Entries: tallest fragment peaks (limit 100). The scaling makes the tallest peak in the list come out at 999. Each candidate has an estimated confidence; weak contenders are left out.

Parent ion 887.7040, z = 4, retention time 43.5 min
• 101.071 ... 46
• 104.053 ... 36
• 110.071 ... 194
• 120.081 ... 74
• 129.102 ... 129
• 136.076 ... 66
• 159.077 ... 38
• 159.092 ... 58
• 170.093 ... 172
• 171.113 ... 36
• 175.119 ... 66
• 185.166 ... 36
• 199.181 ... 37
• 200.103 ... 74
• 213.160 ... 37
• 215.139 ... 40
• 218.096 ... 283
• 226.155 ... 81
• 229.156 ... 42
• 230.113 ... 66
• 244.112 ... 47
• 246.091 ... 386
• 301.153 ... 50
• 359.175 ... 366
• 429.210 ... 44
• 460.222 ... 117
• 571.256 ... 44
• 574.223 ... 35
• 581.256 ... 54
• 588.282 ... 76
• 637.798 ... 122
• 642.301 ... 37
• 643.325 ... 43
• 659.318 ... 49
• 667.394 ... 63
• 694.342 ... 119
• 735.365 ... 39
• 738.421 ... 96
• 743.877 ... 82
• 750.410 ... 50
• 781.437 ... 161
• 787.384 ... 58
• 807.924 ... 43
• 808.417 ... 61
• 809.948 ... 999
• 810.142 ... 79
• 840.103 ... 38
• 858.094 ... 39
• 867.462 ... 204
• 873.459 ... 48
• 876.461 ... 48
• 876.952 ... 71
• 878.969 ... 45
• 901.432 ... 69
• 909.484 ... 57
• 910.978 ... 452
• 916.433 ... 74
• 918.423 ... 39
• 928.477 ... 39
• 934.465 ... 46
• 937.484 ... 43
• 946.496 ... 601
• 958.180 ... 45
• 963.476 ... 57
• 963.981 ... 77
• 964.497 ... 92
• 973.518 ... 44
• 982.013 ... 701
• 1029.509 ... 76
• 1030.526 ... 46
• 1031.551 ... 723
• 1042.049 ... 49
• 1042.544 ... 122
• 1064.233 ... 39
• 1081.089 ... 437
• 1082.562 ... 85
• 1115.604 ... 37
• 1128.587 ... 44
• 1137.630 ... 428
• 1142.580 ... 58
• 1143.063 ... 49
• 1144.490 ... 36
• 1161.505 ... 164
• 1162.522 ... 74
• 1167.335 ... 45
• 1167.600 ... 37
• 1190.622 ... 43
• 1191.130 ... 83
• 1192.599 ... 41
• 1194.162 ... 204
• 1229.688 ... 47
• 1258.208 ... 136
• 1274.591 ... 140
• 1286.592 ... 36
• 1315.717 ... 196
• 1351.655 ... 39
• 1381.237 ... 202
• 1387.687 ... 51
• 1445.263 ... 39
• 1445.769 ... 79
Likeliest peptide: NMITGAAQMDGAILVVAASDGPMPQTREHILLAR
Confidence in the match: high
Alternative assignments: none
PTMs: none; Formula: C151H255N45O47S3; Mass error: -6.8 ppm; Matched intensity: 70%; Protein match: Elongation factor Tu (tuf, B2UQY9); Location: 91-124; Precursor neutral mass: 3546.787 Da; Order taken from the database: N1-M2, G5-A6, P22-M23, P24-A33
Fragment assignments: Q immonium = 101.071, M immonium = 104.053, H immonium = 110.071, TG internal = 159.077, VA internal = 171.113, y(1) = 175.119, LV-CO internal = 185.166, AQ internal = 200.103, LV internal = 213.160, IT internal = 215.139, a(2) = 218.096, QT internal = 230.113, b(2) = 246.091, TGAA internal = 301.153, b(3) = 359.175, b(4) = 460.222, b(6)-NH3 = 571.256, b(6) = 588.282, b(7) = 659.318, y(11)^2 = 667.394, y(13)^2 = 781.437, b(8) = 787.384, y(14)^2 = 809.948, y(15)^2 = 867.462, y(16)^2 = 910.978, b(9) = 918.423, y(17)-H2O^2 = 937.484, y(17)^2 = 946.496, y(18)^2 = 982.013, y(19)^2 = 1031.551, y(20)^2 = 1081.089, y(21)^2 = 1137.630, b(12)-NH3 = 1144.490, b(12) = 1161.505, y(22)^2 = 1194.162, y(23)^2 = 1229.688, y(24)^2 = 1258.208, b(13) = 1274.591, y(25)^2 = 1315.717, y(26)^2 = 1381.237, b(14) = 1387.687, y(27)^2 = 1445.263, y(27)^2 isotope = 1445.769

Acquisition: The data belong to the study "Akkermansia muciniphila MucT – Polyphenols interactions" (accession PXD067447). Organism: Akkermansia muciniphila ATCC BAA-835. Experimental condition: strain: MucT (ATCC BAA-835); material: cells; medium: basal medium; treatment: vehicle control; time: 12 h. Proteins were digested with trypsin. Acquisition: HCD on Orbitrap Exploris 480.